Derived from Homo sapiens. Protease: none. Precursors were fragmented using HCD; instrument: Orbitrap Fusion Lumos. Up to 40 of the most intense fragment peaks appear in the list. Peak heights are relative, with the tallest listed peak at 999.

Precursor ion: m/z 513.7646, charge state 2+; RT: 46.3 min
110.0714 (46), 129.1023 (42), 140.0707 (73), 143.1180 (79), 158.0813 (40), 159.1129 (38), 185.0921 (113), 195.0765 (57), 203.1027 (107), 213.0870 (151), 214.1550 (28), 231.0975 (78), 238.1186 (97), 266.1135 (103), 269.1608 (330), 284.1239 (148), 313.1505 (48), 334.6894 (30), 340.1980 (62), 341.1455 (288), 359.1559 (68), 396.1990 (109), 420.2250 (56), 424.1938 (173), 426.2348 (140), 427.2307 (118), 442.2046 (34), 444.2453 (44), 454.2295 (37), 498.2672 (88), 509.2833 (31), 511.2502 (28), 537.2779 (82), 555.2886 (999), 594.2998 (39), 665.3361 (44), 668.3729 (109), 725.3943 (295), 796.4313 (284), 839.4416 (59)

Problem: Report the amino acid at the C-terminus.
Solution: Leucine or isoleucine [L/I].

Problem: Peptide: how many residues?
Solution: The peptide has 11 residues.

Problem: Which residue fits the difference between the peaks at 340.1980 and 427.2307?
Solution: Here the gap is 87.0327, a match for serine (S) with its residue mass of 87.0320.

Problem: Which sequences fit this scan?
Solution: ETAGIGASAHL
Conf.: 99%

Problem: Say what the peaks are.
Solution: y(2) at 269.1608, y(3) at 340.1980, y(4) at 427.2307, y(5) at 498.2672, y(6) at 555.2886, y(7) at 668.3729, y(7)(2+) at 334.6894, y(8) at 725.3943, y(9) at 796.4313, b(2) at 231.0975, b(4) at 359.1559, y(6)-H2O at 537.2779, b(2)-H2O at 213.0870, b(3)-H2O at 284.1239, b(4)-H2O at 341.1455, b(5)-H2O at 454.2295, b(6)-H2O at 511.2502, a(2) at 203.1027, immonium H at 110.0714

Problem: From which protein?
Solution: Nicotinamide phosphoribosyltransferase (NAMPT, P43490), residues 202 to 212.

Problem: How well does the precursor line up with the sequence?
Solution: That is an error of +0.5 ppm, since the calculated m/z is 513.7644.